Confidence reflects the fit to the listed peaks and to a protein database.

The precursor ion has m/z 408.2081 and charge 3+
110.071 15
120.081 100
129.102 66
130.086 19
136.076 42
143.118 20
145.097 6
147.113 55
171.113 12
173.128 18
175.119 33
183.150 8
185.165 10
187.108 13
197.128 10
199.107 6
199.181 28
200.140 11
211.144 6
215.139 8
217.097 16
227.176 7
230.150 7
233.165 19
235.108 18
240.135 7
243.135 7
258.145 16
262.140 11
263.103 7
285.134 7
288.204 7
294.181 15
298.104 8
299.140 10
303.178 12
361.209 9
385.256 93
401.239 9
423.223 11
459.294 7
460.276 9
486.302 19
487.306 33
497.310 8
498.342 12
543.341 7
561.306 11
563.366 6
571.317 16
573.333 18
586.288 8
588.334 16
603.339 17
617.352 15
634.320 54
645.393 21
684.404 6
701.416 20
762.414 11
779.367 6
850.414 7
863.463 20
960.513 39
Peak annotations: 147.113 y1 +K, 423.223 y3 +FE, 634.320 y5 +PN, 762.414 y6 +K, 863.463 y7 +T, 960.513 y8 +P, 263.103 b2 +FD, 129.102 y1-18, 130.086 y1-17, 258.145 y2-18, 235.108 a2, 120.081 F immonium
Best match: FDPTKPNFEK
Confidence in the match: 0.99
PTMs: none
Molecular formula: C57H83N13O17
Precursor mass error: -0.4 ppm
Bond coverage: 6 of 9
Precursor neutral mass: 1221.602 Da

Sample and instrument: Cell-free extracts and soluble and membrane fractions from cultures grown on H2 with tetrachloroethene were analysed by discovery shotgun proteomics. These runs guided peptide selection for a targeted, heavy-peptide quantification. The digestion used trypsin. Instrument | Orbitrap Exploris 480.